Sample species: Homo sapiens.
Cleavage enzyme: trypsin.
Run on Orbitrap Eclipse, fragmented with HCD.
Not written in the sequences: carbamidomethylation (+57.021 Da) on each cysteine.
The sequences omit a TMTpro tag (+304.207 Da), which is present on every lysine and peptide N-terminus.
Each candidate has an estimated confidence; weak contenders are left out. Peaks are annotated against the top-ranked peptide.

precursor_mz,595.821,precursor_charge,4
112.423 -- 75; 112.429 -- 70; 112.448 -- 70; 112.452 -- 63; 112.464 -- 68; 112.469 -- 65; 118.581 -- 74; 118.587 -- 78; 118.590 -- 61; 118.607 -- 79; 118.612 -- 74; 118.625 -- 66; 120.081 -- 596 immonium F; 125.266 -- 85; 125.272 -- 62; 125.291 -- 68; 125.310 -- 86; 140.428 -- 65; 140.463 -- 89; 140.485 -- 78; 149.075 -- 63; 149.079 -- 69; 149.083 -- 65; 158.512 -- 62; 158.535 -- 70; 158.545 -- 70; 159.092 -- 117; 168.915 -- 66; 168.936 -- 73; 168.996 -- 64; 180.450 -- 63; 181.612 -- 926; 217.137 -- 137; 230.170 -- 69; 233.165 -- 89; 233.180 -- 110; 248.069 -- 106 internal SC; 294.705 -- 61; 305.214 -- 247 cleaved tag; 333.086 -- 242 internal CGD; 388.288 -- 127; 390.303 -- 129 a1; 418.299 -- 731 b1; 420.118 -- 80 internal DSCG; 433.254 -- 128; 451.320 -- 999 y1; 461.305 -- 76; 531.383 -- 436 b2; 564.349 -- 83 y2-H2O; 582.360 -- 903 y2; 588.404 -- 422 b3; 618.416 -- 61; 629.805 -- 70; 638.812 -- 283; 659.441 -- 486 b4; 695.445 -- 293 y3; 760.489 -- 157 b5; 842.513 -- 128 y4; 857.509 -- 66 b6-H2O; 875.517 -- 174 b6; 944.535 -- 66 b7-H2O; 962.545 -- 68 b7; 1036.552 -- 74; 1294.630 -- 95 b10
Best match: IIGATDSCGDLMFLMK - confident
Mods: only the fixed ones | Elemental formula: C92[13C]14H176N20[15N]4O30S3 | Share of listed intensity explained: 60% | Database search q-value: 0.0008 | From protein: Chromobox protein homolog 5 (CBX5, P45973) | Position in protein: 126-141 | Organism: Homo sapiens | Neutral mass: 2379.255 Da | Residues the ladder does not order: C8-D10, L11-M12